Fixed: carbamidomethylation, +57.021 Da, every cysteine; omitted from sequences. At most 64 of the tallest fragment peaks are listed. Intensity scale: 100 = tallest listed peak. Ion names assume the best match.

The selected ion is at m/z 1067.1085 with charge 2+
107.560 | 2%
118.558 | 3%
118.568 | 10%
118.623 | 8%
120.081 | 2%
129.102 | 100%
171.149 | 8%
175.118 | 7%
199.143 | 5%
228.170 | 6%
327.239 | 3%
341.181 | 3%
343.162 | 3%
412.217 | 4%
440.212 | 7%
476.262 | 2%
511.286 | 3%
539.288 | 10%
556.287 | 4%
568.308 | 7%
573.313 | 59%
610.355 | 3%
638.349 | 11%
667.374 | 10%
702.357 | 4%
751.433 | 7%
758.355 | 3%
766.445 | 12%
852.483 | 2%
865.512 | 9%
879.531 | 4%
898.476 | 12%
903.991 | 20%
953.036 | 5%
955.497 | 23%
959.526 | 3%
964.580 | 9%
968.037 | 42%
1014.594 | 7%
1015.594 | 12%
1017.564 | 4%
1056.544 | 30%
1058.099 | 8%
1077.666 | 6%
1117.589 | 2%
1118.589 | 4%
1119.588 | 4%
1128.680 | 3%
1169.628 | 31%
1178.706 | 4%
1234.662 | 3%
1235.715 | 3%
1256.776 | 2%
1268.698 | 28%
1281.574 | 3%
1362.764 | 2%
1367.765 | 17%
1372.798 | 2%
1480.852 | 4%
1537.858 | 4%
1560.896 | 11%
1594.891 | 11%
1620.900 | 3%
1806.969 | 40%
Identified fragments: y1 +R (175.118) | y4 +PGF (476.262) | y5 +P (573.313) | y6 +E (702.357) | y8 +PV (898.476) | y9 +G (955.497) | y10 +T (1056.544) | y11 +I (1169.628) | y12 +V (1268.698) | y13 +V (1367.765) | y14 +L (1480.852) | y15 +G (1537.858) | y16 +G (1594.891) | y18 +PD (1806.969) | y18(2+) (903.991) | y19(2+) +K (968.037) | y20(2+) +V (1017.564) | b2 +VV (199.143) | b3 +K (327.239) | b8 (766.445) | b9 +V (865.512) | b10 +V (964.580) | b11 +I (1077.666) | b12 +T (1178.706) | b16 (1560.896) | y5-NH3 (556.287) | y19-NH3(2+) (959.526) | a2 (171.149) | p-H2O(2+) (1058.099) | internal VK (228.170) | internal KPD (341.181) | internal DGGL (343.162) | internal PDGGL (440.212) | imm(F) (120.081)
Putative peptide: VVKPDGGLVVITGPVEPPGFR (99%)
PTMs: none
Chemical formula: C99H161N25O27
Calculated mass: 2132.1994 Da
Error: +1.4 ppm
Matched intensity: 65%
Backbone bonds with an ion: 16 of 20
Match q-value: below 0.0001
Taxon: Marchantia polymorpha
Stretches of unproven order: P4-D5, P14-V15, P18-F20

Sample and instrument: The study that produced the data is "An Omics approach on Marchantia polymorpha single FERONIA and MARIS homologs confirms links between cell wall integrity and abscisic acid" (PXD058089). Sample species: Marchantia polymorpha. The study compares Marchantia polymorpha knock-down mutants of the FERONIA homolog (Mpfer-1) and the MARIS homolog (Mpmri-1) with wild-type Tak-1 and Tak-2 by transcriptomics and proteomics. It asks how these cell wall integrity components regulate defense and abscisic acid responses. Conditions of this sample: run type: fraction series; material: thallus with rhizoids; pooled conditions: Tak-1, Tak-2, Mpfer-1, Mpmri-1; extract: strong cation exchange fractionation; fraction: SCX fraction 8. Digestion of the proteins employed trypsin. Instrument used: Q Exactive Plus. Fragmentation used: HCD.